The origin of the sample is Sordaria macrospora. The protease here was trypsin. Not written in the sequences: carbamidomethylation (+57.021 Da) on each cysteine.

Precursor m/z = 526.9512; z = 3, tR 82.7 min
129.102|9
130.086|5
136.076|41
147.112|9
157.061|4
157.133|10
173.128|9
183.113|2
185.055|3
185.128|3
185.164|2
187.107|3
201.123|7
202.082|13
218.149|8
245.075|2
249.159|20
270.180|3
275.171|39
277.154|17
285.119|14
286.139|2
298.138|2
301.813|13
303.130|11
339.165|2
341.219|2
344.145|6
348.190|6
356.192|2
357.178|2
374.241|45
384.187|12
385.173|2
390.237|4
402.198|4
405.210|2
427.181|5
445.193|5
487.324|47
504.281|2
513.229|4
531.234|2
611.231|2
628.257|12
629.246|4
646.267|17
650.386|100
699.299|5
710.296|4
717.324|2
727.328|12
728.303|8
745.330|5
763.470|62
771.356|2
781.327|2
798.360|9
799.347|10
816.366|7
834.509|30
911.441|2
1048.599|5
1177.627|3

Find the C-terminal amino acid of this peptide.
The residue is lysine (K).

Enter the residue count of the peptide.
The peptide is 15 residues long.

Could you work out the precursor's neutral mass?
1577.832 Da = 3 × (m/z − 1.00728).

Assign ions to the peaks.
y1 +K 147.112 | y2 +A 218.149 | y3 +G 275.171 | y4 +V 374.241 | y5 +L 487.324 | y6 +Y 650.386 | y7 +L 763.470 | y8 +A 834.509 | y10 +DV 1048.599 | b2 +SN 202.082 | b3 +T 303.130 | b4 +V 402.198 | b5 +E 531.234 | b6 +D 646.267 | b7 +V 745.330 | b8 +A 816.366 | y1-H2O 129.102 | y1-NH3 130.086 | y2-NH3 201.123 | b2-NH3 185.055 | b3-H2O 285.119 | b4-H2O 384.187 | b4-NH3 385.173 | b5-H2O 513.229 | b6-H2O 628.257 | b6-NH3 629.246 | b7-H2O 727.328 | b7-NH3 728.303 | b8-H2O 798.360 | b8-NH3 799.347 | b9-H2O 911.441 | internal-AL-CO 157.133 | internal-AL 185.128 | internal-ED 245.075 | internal-LY-CO 249.159 | internal-LVG 270.180 | internal-LY 277.154 | internal-DVA 286.139 | internal-LVGA 341.219 | internal-VED 344.145 | internal-ALY 348.190 | internal-LYL 390.237 | internal-TVED 445.193 | imm Y 136.076

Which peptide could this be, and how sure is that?
SNTVEDVALYLVGAK [99%]

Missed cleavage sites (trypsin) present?
Missed sites: 0.

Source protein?
Uncharacterized protein (SMACR_07021, A0A8S8ZXA7), residues 110 to 124.